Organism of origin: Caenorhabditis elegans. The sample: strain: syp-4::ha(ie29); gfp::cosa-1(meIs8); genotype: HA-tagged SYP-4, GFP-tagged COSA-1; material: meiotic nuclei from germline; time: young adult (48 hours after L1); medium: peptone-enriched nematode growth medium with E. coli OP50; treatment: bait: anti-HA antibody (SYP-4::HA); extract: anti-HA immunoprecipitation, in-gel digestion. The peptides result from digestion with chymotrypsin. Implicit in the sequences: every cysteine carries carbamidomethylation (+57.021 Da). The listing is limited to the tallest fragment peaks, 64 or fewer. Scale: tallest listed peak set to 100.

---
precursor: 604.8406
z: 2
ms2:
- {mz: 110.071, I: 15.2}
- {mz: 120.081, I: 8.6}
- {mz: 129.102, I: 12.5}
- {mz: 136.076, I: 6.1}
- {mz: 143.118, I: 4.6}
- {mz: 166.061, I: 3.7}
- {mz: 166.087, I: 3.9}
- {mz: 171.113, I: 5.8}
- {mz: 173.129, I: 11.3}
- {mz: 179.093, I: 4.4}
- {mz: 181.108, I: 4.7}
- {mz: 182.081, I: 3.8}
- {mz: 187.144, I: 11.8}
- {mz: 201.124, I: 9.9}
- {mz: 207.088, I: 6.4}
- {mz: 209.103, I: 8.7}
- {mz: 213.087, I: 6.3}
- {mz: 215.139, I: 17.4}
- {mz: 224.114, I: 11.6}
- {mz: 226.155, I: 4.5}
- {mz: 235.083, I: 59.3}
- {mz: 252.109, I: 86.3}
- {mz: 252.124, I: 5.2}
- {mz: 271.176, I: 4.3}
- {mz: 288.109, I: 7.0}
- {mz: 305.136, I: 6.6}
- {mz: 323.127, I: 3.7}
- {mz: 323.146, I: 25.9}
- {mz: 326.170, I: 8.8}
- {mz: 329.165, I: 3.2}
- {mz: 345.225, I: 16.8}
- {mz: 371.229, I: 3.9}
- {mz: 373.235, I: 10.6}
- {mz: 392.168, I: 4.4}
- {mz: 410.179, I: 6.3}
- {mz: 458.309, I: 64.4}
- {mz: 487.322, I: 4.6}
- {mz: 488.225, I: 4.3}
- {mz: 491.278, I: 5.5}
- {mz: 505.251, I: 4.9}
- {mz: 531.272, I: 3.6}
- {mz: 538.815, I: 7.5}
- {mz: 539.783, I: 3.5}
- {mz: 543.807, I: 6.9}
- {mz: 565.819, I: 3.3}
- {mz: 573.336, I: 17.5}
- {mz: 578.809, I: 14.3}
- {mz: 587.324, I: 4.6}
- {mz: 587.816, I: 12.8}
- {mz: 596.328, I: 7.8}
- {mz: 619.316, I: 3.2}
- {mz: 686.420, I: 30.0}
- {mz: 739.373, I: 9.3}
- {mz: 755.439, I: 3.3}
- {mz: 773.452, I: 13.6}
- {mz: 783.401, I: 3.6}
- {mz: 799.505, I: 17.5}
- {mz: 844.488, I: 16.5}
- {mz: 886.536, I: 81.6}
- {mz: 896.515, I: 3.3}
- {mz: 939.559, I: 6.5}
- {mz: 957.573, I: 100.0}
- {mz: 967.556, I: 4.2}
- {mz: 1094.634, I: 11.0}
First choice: NHASIIDGIRL
Conf.: confident, 99%
Next best: -
Mods: none
Formula: C52H89N17O16
Calculated monoisotopic mass: 1207.6673 Da
Source protein: Aminotransferase class I/classII large domain-containing protein (CELE_T25B9.1, Q22768)
Organism: Caenorhabditis elegans
Explained peaks: 110.07 [H immonium], 143.12 [internal GI-CO], 171.11 [internal GI], 173.13 [internal SI-CO], 181.11 [internal HA-CO], 201.12 [internal SI], 209.10 [internal HA], 224.11 [a2], 235.08 [b2-NH3], 252.11 [b2], 271.18 [y2-NH3], 305.14 [b3-H2O], 323.15 [b3], 392.17 [b4-H2O], 410.18 [b4], 458.31 [y4], 505.25 [b5-H2O], 538.82 [y10-H2O++], 573.34 [y5], 596.33 [prec-NH3++], 619.32 [b6-NH3], 686.42 [y6], 799.51 [y7], 886.54 [y8], 939.56 [y9-H2O], 957.57 [y9], 1094.63 [y10]